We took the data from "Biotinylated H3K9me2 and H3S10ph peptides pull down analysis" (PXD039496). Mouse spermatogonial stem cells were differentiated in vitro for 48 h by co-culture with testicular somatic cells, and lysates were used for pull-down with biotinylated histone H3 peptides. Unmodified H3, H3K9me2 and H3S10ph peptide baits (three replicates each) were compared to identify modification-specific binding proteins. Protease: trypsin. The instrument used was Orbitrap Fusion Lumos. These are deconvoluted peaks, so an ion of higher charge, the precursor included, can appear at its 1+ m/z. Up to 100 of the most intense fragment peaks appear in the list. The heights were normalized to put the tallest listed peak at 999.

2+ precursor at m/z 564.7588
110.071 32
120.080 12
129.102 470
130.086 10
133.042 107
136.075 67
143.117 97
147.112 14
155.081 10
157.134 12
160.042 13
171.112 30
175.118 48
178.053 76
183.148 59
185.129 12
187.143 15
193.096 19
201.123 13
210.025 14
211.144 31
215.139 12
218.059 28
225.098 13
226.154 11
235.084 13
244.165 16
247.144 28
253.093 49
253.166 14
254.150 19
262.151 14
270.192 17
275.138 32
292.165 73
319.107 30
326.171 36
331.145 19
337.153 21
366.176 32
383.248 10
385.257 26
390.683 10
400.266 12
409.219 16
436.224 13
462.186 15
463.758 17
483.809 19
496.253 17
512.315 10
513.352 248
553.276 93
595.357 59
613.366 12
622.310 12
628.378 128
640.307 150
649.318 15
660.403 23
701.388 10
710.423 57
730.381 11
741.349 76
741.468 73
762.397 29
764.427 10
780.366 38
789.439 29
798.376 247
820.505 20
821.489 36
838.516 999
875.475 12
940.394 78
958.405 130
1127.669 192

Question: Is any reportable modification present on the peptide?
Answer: Yes, namely carbamidomethylation on C3.

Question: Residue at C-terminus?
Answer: Arginine (R)

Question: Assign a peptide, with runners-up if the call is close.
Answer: GLC(+57.02)GTSGSFSR
Match confidence: high, 99%
Could also be: nothing close

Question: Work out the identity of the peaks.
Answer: 120.080 is immonium F, 133.042 is immonium C(cam), 143.117 is a(2), 171.112 is b(2), 175.118 is y(1), 262.151 is y(2), 319.107 is int. C(+57.02)GT, 331.145 is b(3), 390.683 is y(8)-H2O++, 409.219 is y(3), 496.253 is y(4), 553.276 is y(5), 640.307 is y(6), 741.349 is y(7), 780.366 is y(8)-H2O, 798.376 is y(8), 940.394 is y(9)-H2O, 958.405 is y(9)

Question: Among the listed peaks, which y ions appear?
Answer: y1, y2, y3, y4, y5, y6, y7, y8 and y9.

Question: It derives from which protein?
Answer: Keratin, type I cuticular Ha6 (Krt36, B1AQ75), residues 17 to 27.